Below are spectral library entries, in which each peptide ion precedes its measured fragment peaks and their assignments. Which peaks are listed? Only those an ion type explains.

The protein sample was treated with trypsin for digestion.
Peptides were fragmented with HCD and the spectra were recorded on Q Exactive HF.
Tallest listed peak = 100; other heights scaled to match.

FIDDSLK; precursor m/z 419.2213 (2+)
120.081 100 (imm F)
129.102 26 (y1-H2O+)
130.086 12 (y1-NH3+)
147.112 28 (y1+)
173.128 8 (internal-SL-CO)
183.112 3 (internal-SL-H2O)
201.123 4 (internal-SL)
229.118 3 (internal-ID)
231.060 4 (internal-DD)
233.164 45 (a2+)
242.186 4 (y2-H2O+)
260.196 32 (y2+)
261.159 4 (b2+)
300.082 10 (internal-DDS-H2O)
318.091 12 (internal-DDS)
347.228 13 (y3+)
431.175 3 (internal-IDDS)
462.257 11 (y4+)
559.270 3 (y5-H2O+)
577.281 41 (y5+)
690.367 15 (y6+)
Confidence in the match: 99%